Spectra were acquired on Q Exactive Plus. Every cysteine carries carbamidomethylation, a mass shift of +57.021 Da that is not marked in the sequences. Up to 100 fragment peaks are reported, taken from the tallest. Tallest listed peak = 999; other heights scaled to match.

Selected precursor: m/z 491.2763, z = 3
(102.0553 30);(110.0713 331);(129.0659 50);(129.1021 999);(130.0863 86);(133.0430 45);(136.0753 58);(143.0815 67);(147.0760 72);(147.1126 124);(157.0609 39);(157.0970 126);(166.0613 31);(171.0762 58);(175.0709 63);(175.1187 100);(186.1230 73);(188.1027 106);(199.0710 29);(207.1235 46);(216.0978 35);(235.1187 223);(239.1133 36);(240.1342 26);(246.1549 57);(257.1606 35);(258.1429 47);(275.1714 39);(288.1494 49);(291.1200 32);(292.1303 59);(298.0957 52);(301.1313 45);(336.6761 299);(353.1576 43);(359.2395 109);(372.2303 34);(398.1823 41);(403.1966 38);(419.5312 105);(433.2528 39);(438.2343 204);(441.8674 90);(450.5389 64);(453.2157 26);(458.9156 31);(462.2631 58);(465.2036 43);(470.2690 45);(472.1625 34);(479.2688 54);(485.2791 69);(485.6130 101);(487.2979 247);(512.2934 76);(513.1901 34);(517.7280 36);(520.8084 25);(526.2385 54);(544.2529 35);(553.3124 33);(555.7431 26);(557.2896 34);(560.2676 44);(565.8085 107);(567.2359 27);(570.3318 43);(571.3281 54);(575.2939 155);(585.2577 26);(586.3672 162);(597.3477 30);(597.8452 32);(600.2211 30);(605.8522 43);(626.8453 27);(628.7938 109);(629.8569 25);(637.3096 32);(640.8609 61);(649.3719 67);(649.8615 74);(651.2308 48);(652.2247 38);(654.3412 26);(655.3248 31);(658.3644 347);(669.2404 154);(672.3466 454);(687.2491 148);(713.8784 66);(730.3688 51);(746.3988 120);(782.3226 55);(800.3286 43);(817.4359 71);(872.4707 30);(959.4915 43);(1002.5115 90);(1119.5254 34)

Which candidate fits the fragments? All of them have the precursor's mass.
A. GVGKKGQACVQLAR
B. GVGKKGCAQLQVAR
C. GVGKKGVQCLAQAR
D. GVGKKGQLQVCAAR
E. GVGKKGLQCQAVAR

The peptide is GVGKKGQACVQLAR (A). Compare the matched b and y ions: 13 for A, 9 for B, 8 for C, 10 for D and 8 for E.

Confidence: confident, 99%
Peak annotations:
129.10  a2
133.04  immonium C(cam)
157.10  b2
175.12  y1
186.12  a3
246.15  y2
359.24  y3
470.27  y4-NH3
485.28  prec-H2O+++
485.61  prec-H2O+++ iso1
487.30  y4
557.29  b11++
565.81  y10++
586.37  y5
629.86  y11++
649.86  y12-NH3++
658.36  y12++
746.40  y6
817.44  y7
1002.51  y9